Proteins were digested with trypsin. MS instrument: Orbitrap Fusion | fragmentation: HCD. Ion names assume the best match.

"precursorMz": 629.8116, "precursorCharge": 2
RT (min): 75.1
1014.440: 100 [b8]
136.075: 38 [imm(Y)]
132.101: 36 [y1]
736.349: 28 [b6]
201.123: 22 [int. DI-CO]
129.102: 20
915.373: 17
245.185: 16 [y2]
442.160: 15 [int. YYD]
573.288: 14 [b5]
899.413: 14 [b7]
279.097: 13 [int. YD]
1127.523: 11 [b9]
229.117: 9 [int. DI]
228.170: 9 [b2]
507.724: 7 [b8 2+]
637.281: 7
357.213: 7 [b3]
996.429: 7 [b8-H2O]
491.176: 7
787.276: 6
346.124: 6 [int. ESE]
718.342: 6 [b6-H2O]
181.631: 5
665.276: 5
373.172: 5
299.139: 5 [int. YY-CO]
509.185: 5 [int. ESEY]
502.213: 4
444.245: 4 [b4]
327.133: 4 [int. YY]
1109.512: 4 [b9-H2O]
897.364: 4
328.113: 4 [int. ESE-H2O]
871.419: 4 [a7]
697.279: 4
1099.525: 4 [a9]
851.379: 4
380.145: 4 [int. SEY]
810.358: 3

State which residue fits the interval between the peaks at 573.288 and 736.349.
A gap of 163.061 fits tyrosine (Y), residue mass 163.063.

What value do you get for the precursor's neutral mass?
Multiplying (m/z − 1.00728) by 2 gives a neutral mass of 1257.609 Da.

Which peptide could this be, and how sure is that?
1. VKESEYYDIL (prob. 99%)

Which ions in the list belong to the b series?
b2, b3, b4, b5, b6, b7, b8 and b9.

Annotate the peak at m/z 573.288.
m/z 573.288 is labelled b5, which refers to the first 5 residues (VKESE), charge 1+.

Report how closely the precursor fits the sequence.
Theory gives m/z 629.8137; the error is then -3.4 ppm.